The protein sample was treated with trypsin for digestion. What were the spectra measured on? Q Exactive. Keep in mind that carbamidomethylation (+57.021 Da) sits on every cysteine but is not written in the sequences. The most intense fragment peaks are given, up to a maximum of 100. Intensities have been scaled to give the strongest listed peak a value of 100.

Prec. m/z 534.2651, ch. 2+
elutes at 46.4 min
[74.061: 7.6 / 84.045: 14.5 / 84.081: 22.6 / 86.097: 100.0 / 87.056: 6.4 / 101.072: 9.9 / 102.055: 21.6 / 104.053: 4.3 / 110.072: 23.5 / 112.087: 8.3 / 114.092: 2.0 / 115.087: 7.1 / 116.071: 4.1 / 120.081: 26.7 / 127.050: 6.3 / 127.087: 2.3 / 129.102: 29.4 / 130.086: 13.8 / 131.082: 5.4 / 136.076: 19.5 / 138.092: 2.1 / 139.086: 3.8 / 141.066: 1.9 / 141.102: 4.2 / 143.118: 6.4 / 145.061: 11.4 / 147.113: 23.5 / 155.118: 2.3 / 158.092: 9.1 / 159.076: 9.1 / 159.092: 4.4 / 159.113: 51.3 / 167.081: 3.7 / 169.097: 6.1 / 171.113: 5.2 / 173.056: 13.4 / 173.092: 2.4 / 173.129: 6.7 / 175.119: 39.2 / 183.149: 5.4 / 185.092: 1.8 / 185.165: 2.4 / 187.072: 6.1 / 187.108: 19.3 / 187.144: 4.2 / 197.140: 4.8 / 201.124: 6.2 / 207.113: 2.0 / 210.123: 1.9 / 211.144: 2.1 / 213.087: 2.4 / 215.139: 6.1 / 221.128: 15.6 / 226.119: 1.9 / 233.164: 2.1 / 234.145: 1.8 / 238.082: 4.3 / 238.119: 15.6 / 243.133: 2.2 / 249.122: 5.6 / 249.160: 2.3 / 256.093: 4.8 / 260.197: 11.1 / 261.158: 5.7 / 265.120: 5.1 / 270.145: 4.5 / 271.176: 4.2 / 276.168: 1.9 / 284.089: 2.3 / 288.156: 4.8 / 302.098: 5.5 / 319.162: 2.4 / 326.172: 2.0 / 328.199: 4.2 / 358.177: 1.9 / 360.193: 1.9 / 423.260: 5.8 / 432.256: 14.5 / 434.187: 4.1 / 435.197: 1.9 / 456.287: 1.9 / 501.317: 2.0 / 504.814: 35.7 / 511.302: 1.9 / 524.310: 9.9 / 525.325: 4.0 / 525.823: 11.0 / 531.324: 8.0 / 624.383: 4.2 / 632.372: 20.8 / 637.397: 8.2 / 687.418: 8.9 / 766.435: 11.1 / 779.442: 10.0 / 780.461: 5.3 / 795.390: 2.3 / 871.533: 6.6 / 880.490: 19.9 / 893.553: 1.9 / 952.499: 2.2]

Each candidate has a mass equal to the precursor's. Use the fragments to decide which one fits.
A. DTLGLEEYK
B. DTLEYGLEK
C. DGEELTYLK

Option C. b and y ion matches: 2 for A, 2 for B and 9 for C.

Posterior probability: 99%
Peak annotations: imm T 74.061, imm E-18 84.045, imm K-17 84.081, imm L/I 86.097, imm E 102.055, y1-18 129.102, y1-17 130.086, imm Y 136.076, a2 145.061, y1 147.113, b2 173.056, y2 260.197, b3-18 284.089, b3 302.098, y3 423.260, y4 524.310, y5 637.397, y6 766.435, y8 952.499